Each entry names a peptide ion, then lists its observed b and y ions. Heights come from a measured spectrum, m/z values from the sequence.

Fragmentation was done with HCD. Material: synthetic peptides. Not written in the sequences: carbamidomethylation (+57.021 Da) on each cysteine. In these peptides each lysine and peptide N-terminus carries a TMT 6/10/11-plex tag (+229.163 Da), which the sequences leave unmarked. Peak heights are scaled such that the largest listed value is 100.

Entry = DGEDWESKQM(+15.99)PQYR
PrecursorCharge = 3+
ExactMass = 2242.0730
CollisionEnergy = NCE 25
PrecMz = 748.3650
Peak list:
175.119[12] y1
338.182[2] y2
345.197[10] b1
402.219[2] b2
531.261[7] b3
563.294[10] y4
598.326[2] y7^2
641.842[29] y8^2
646.288[77] b4
703.354[14] b8^2
706.364[2] y9^2
710.329[3] y5
799.403[100] y10^2
832.367[4] b5
838.388[2] y6
840.901[28] b10^2
856.917[6] y11^2
949.949[11] y13^2
953.456[6] b12^2
961.410[14] b6
1034.988[13] b13^2

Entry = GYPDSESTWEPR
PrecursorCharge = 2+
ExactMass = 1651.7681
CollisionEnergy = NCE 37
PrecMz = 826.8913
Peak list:
175.119[20] y1
272.172[100] y2
287.192[35] b1
401.214[3] y3
450.255[34] b2
587.294[4] y4
662.335[30] b4
749.367[5] b5
775.373[12] y6
878.409[12] b6
904.416[3] y7
965.441[9] b7
991.448[35] y8
1066.489[14] b8
1106.475[4] y9
1203.528[25] y10
1252.568[7] b9
1366.591[5] y11
1381.611[10] b10

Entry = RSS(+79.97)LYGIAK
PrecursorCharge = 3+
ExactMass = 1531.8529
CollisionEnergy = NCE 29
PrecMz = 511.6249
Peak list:
193.639[3] b1^2
237.155[4] b2^2
320.654[35] b3^2
376.276[65] y1
377.197[5] b4^2
447.313[97] y2
458.728[62] b5^2
473.303[28] b2
487.239[49] b6^2
543.781[49] b7^2
560.397[27] y3
579.299[15] b8^2
617.418[100] y4
780.482[34] y5
893.566[12] y6

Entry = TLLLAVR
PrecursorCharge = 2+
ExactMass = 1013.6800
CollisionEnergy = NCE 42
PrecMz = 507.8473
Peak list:
175.119[100] y1
274.187[6] y2
331.218[23] b1
345.224[7] y3
444.302[37] b2
458.309[8] y4
557.386[59] b3
571.393[7] y5
670.470[38] b4
684.477[9] y6
741.507[24] b5
840.576[4] b6

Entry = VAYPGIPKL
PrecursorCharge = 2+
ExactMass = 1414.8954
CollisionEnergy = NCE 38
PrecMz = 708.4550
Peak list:
329.239[38] b1
400.276[61] b2
427.289[1] y6^2
489.360[3] y2
563.339[52] b3
586.413[100] y3
642.908[7] b8^2
660.392[1] b4
699.497[5] y4
717.413[16] b5
756.518[4] y5
830.497[19] b6
853.571[46] y6
1016.634[7] y7
1087.671[7] y8

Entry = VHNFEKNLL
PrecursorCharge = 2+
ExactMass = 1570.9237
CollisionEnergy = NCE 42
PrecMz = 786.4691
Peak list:
329.239[100] b1
466.298[42] b2
580.340[42] b3
607.358[9] b6^2
664.380[16] b7^2
716.487[27] y4
720.922[3] b8^2
727.409[23] b4
845.529[9] y5
856.451[24] b5
992.598[14] y6
1106.641[19] y7
1243.700[12] y8

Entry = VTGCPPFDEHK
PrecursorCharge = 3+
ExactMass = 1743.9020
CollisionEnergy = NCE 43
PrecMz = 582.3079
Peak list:
257.171[27] y2^2
321.692[2] y3^2
329.239[33] b1
376.276[74] y1
379.206[5] y4^2
430.286[27] b2
452.740[3] y5^2
487.308[57] b3
501.266[8] y6^2
513.335[35] y2
549.793[6] y7^2
642.377[15] y3
647.338[100] b4
744.391[1] b5
757.404[15] y4
904.473[7] y5
1001.525[7] y6
1103.539[2] b8

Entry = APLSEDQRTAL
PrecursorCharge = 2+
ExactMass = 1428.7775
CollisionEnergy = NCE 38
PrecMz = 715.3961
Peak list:
132.102[2] y1
203.139[4] y2
301.207[86] b1
304.187[1] y3
398.260[5] b2
460.288[4] y4
511.344[14] b3
563.806[10] b8^2
565.296[3] y10^2
588.346[100] y5
598.376[9] b4
614.330[3] b9^2
649.849[3] b10^2
703.373[6] y6
727.419[11] b5
832.416[2] y7
842.446[42] b6
919.448[7] y8
970.504[4] b7
1032.532[3] y9
1129.585[34] y10

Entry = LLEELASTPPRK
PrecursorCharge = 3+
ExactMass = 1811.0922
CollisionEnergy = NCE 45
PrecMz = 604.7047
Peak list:
315.218[3] y3^2
343.254[58] b1
363.745[19] y4^2
376.276[55] y1
414.269[2] y5^2
456.338[33] b2
493.303[4] y7^2
532.377[2] y2
549.845[4] y8^2
585.381[49] b3
629.430[3] y3
678.888[3] y10^2
714.424[100] b4
726.482[22] y4
735.430[5] y11^2
827.508[39] b5
898.545[22] b6
914.562[10] y6
985.599[20] y7
1098.683[8] y8
1183.677[2] b9
1227.726[7] y9
1280.730[2] b10
1356.768[5] y10

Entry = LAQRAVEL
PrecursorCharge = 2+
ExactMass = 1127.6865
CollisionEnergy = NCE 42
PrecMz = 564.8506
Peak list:
132.102[22] y1
261.145[5] y2
343.254[76] b1
349.729[83] b4^2
385.248[27] b5^2
414.291[100] b2
431.250[3] y4
434.782[27] b6^2
499.303[51] b7^2
542.350[48] b3
587.351[10] y5
715.410[10] y6
786.447[54] y7

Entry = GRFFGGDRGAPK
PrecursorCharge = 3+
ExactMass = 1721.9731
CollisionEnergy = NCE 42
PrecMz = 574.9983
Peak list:
222.150[6] b2^2
237.168[23] y2^2
287.192[6] b1
376.276[39] y1
379.248[56] y5^2
436.761[2] y6^2
443.293[14] b2
465.272[3] y7^2
473.328[100] y2
483.753[41] b7^2
493.783[6] y8^2
544.366[15] y3
561.804[13] b8^2
567.317[11] y9^2
590.315[6] b9^2
601.387[48] y4
625.833[5] b10^2
640.851[14] y10^2
674.360[6] b11^2
718.902[2] y11^2
757.488[3] y5
851.473[5] b6
966.500[31] b7

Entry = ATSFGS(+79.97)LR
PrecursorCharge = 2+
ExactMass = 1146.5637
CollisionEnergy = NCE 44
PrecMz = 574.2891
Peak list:
175.119[100] y1
288.203[25] y2
301.207[28] b1
402.255[19] b2
489.287[46] b3
636.355[24] b4
693.377[11] b5

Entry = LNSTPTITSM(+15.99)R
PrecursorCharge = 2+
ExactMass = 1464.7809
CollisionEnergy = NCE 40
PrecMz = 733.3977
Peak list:
175.119[75] y1
343.254[82] b1
457.297[47] b2
510.234[2] y4
544.329[40] b3
645.377[100] b4
821.419[4] y7
843.477[42] b6
956.561[20] b7
1057.609[9] b8
1123.541[4] y10
1144.641[6] b9

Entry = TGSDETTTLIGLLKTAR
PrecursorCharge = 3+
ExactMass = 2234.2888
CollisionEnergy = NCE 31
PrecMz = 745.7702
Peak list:
175.119[51] y1
246.156[5] y2
331.218[18] b1
347.204[14] y3
388.239[7] b2
409.276[4] y5^2
465.819[7] y6^2
550.871[28] y8^2
590.298[55] b4
607.413[13] y9^2
657.937[13] y10^2
704.462[16] y4
708.461[9] y11^2
719.341[33] b5
758.985[22] y12^2
817.546[22] y5
820.389[20] b6
823.506[50] y13^2
881.020[6] y14^2
921.436[15] b7
924.536[6] y15^2
930.630[13] y6
945.053[21] b14^2
953.046[32] y16^2
987.651[100] y7
995.577[13] b15^2
1022.484[35] b8
1031.096[43] b16^2
1100.735[50] y8
1135.568[36] b9
1213.819[15] y9
1248.652[10] b10
1305.674[6] b11
1314.867[9] y10